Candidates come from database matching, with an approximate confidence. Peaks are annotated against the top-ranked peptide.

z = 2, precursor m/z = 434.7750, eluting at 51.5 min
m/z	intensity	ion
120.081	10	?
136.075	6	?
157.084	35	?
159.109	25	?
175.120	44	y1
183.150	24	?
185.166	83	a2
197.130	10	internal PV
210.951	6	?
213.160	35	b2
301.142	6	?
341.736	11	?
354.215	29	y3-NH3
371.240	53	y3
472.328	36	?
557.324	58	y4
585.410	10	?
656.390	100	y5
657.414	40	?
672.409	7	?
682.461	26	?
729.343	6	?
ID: VIVWPVR, probability 98%
Modified residues: none
Formula: C43H69N11O8
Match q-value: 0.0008
Protein's organism: Brucella abortus
Neutral mass: 867.535 Da
Order taken from the database: V1-I2, P5-V6

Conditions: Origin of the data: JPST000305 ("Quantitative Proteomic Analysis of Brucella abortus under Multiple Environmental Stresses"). The sample under study is from Brucella abortus. Conditions of this sample: strain: 104-M; material: cells. Digestion was done with trypsin. These spectra were measured on Q Exactive.